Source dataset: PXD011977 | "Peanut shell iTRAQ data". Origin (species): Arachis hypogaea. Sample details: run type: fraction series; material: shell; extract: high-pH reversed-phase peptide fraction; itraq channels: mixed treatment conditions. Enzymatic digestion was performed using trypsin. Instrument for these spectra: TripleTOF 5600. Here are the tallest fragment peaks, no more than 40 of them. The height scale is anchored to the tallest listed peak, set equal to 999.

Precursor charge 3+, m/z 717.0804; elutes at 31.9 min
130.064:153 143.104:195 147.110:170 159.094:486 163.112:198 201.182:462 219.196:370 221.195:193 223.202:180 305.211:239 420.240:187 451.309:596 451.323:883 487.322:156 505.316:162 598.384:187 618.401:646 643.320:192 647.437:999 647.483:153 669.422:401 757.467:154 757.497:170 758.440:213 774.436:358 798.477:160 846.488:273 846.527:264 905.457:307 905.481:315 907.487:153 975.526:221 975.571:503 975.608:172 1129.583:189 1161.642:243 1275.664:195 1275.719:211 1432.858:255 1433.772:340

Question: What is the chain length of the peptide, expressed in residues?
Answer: Residue count: 13.

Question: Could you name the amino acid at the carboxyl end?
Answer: Lysine (K)

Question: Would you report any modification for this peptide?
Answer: Yes, as follows: an iTRAQ 8-plex tag on the N-terminus and an iTRAQ 8-plex tag on K13.

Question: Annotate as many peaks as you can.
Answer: 159.094: imm W; 305.211: cleaved tag; 451.323: y1; 487.322: b2-H2O; 618.401: b3; 647.437: y3; 846.527: b5; 975.571: b6; 1161.642: b7; 1275.664: b8

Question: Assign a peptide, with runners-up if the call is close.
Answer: (itraq8)-TVLVEEWNVQPVK(itraq8), probability 0.99

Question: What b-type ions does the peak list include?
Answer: b3, b5, b6, b7 and b8.

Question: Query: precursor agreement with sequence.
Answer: The m/z should be 717.0874 in theory, so the error is -9.8 ppm.